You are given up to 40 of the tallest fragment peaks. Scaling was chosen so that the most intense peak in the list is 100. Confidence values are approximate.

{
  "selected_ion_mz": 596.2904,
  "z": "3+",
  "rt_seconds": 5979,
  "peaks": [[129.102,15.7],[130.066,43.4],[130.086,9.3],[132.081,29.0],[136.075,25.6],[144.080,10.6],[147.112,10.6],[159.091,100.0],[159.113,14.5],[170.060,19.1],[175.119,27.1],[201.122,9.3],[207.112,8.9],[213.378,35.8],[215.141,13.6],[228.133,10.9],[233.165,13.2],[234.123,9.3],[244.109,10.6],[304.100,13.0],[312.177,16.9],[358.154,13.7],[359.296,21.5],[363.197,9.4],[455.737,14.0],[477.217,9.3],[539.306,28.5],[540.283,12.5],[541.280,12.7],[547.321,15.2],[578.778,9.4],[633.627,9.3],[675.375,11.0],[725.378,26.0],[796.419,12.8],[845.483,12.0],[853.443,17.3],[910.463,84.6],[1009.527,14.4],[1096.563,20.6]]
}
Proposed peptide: WGNFWSVGGAWNIHR
Assignment confidence: very strong
Elemental formula: C85H111N25O19
Calculated monoisotopic mass: 1785.8488 Da
Matched intensity: 51%
Cleavages seen: 11 of 14
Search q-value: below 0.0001
Observed mass: 1785.849 Da
Order taken from the database: W1-G2, F4-W5, N12-I13
Fragment matches: 159.091 -> immonium W; 175.119 -> y1; 228.133 -> int NI; 244.109 -> b2; 312.177 -> y2; 358.154 -> b3; 363.197 -> y5(2+); 455.737 -> y8(2+); 539.306 -> y4; 725.378 -> y5; 796.419 -> y6; 853.443 -> y7; 910.463 -> y8; 1009.527 -> y9; 1096.563 -> y10

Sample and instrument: The sample analysed here came from Maribacter sp. MAR_2009_72. Recorded for this sample: strain: MAR_2009_72 (DSM 29384); material: cells; medium: HaHa_100V with 0.3 g/L casamino acids; treatment: galactose; dose: 2 g/L; time: harvest at OD600 0.25. The protease here was trypsin. Instrument and fragmentation method: Q Exactive HF, HCD.